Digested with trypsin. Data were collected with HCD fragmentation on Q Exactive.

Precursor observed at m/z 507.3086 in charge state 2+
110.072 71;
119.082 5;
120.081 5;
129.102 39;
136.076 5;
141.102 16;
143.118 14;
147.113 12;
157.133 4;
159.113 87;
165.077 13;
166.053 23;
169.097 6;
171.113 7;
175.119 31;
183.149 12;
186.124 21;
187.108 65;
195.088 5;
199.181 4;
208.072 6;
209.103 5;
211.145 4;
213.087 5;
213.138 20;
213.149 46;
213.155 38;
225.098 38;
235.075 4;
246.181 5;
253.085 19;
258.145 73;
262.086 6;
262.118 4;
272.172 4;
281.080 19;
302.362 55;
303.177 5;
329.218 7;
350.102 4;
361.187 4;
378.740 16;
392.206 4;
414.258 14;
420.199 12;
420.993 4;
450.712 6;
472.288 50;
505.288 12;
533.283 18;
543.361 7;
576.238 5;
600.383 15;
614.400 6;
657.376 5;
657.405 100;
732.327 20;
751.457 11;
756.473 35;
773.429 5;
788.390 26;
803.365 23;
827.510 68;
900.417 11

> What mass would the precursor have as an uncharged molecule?
Mass (neutral) 1012.603 Da, computed as (m/z − 1.00728) × 2.

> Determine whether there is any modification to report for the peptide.
No reportable modification.

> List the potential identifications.
SVAVGKPISR
Match probability: 0.99
Also possible: none found

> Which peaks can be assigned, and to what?
175.119 y1, 472.288 y4, 600.383 y5, 657.405 y6, 756.473 y7, 378.740 y7^2, 827.510 y8, 414.258 y8^2, 187.108 b2, 258.145 b3, 169.097 b2-H2O, 159.113 a2, 143.118 internal VA-CO, 171.113 internal VA, 183.149 internal PI-CO, 186.124 internal GK, 211.145 internal PI

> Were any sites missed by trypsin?
None.

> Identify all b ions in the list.
b2 and b3.